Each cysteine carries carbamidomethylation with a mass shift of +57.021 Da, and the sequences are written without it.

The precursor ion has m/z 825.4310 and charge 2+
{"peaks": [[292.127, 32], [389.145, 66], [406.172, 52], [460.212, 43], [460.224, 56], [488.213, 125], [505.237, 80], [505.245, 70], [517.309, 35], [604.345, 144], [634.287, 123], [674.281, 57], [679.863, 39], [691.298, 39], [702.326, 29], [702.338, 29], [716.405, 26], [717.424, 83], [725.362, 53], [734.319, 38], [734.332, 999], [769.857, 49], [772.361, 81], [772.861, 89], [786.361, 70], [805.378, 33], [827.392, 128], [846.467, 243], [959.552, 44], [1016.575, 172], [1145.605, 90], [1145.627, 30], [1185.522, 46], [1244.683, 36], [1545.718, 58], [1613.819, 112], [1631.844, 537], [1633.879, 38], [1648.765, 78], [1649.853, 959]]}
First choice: QYNVEGIELSTGAIR
Estimated confidence: 99%
Competing matches: none close
Modifications: none
Molecular formula: C71H116N20O25
Precursor mass error: +3.3 ppm
Share of listed intensity explained: 47%
Bonds covered: 9 of 14
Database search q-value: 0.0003
Measured neutral mass: 1648.847 Da
Stretches of unproven order: Q1-Y2, T11-R15
Annotation:
| m/z | ion |
|---|---|
| 517.309 | y5 |
| 604.345 | y6 |
| 717.424 | y7 |
| 846.467 | y8 |
| 959.552 | y9 |
| 1016.575 | y10 |
| 1145.605 | y11 |
| 1244.683 | y12 |
| 679.863 | y13++ |
| 292.127 | b2 |
| 406.172 | b3 |
| 505.237 | b4 |
| 634.287 | b5 |
| 691.298 | b6 |
| 389.145 | b3-NH3 |
| 488.213 | b4-NH3 |
| 674.281 | b6-NH3 |
| 1649.853 | parent |

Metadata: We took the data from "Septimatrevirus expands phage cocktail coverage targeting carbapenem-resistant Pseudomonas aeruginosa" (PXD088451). Peptides were produced with trypsin as the protease. Spectra from timsTOF HT.